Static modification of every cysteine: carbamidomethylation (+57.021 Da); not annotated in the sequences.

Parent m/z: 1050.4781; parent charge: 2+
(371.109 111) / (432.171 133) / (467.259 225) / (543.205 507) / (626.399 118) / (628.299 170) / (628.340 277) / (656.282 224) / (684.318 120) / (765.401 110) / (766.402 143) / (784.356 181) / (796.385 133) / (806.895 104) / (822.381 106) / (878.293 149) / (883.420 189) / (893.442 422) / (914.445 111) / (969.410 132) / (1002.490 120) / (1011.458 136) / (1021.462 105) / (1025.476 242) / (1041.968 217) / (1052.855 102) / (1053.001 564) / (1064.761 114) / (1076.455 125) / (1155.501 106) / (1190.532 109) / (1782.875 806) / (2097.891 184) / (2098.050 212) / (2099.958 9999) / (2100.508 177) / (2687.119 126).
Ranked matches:
1) (+26)-MCPQLQQYEMHGPEGLR (40%)
Annotation: [(543.205, "b4"), (628.340, "y6"), (656.282, "b5"), (765.401, "y7"), (784.356, "b6"), (883.420, "y15-NH3²⁺"), (1025.476, "y9"), (1041.968, "precursor-NH3²⁺"), (1782.875, "y15")]

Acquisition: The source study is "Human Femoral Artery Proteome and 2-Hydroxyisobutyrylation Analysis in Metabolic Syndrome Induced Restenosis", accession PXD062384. The specimen is from Homo sapiens. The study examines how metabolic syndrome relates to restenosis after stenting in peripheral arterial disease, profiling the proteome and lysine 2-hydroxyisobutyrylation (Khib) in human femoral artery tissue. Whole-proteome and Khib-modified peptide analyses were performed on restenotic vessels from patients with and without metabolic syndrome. Proteolysis: trypsin. Which instrument? timsTOF Pro. Note that fragments of known charge are reported as if singly charged.